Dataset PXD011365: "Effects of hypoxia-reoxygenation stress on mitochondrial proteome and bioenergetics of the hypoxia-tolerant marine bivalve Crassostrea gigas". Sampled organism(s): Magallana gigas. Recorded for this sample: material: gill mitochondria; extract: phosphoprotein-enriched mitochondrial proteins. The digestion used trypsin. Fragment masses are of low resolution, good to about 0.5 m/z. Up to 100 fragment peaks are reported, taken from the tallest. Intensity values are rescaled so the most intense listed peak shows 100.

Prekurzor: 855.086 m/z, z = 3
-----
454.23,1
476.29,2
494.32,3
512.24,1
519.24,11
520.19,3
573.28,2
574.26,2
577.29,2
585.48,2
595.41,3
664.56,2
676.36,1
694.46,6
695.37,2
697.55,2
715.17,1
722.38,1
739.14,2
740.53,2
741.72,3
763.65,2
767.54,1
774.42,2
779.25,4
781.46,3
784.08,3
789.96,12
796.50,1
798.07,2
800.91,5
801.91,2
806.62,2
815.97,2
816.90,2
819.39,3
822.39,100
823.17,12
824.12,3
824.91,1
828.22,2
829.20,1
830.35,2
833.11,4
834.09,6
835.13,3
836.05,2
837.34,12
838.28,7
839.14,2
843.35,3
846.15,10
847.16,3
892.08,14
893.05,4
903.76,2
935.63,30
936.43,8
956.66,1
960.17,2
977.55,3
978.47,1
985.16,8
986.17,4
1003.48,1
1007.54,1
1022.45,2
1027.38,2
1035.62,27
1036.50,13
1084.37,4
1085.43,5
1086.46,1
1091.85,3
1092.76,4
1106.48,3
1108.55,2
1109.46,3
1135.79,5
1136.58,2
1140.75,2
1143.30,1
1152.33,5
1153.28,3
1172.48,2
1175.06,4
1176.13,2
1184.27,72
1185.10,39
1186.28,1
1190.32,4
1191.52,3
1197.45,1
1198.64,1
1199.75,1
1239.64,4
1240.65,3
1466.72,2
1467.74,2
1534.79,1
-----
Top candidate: VPPSITVSPEGGYQDIETTNM(ox)RR
ID confidence: 90%
Elemental formula: C108H175N31O39S | Monoisotopic mass: 2562.2384 Da | Explained intensity: 51% | Backbone bonds with an ion: 9 of 22 | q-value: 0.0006
Fragment matches: y(8) 2+ at 519.24, y(14) 2+ at 843.35, y(15) 2+ at 892.08, y(16) 2+ at 935.63, y(17) 2+ at 985.16, y(18) 2+ at 1035.62, y(20) 2+ at 1135.79, y(21) 2+ at 1184.27, y(21) 3+ at 789.96, y(22) 3+ at 822.39, b(5) at 494.32, b(6) at 595.41, b(7) at 694.46, b(8) at 781.46, b(7) isotope at 695.37